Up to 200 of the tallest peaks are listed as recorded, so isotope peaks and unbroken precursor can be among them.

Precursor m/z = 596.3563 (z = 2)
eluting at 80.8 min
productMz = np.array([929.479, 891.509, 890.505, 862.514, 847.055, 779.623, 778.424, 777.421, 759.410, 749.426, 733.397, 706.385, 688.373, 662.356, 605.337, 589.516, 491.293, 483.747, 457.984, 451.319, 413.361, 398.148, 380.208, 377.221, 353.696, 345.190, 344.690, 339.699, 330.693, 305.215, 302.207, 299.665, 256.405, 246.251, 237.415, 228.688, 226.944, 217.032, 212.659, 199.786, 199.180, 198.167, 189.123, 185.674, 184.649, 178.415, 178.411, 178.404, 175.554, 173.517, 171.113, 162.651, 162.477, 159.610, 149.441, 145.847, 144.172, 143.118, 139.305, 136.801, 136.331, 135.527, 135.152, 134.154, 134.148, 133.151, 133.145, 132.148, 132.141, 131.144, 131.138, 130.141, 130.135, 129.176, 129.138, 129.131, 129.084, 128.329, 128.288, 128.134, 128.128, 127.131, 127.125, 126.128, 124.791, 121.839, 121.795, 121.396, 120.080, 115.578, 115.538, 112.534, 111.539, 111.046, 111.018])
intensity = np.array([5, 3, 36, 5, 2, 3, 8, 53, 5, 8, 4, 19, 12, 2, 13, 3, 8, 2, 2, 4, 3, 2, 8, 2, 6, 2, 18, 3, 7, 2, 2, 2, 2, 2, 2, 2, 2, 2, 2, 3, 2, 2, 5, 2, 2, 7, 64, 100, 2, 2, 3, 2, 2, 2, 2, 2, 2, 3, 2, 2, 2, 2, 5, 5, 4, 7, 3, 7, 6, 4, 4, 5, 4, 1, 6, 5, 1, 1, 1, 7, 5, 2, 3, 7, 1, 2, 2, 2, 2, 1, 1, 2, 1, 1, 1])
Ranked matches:
  (tmtpro)-WNTALIGL	confident
Mods: a TMTpro tag on the N-terminus
Chemical formula: C50[13C]7H91N11[15N]2O14
Theoretical neutral mass: 1190.6984 Da
Precursor mass error: -0.3 ppm
Matched intensity: 46%
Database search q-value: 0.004
Organism: Homo sapiens
Measured neutral mass: 1190.698 Da
Specificity: one end was not made by the enzyme
Peak labels:
ion	m/z
reporter	126.128
reporter	127.125
reporter	127.131
reporter	128.128
reporter	128.134
reporter	129.131
reporter	129.138
reporter	130.135
reporter	130.141
reporter	131.138
reporter	131.144
reporter	132.141
reporter	132.148
reporter	133.145
reporter	133.151
reporter	134.148
reporter	134.154
reporter	135.152
y2-H2O	171.113
y2	189.123
y3	302.207
whole tag	305.215
b1	491.293
b2	605.337
b3-H2O	688.373
b3	706.385
a4	749.426
b4-H2O	759.410
b4	777.421
b4 M+1	778.424
a5	862.514
b5	890.505
b5 M+1	891.509

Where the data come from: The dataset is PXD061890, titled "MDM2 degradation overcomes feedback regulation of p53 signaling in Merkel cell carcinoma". The material is from Homo sapiens. The proteins underwent trypsin digestion. Fragment spectra were generated by HCD and measured on Orbitrap Fusion Lumos.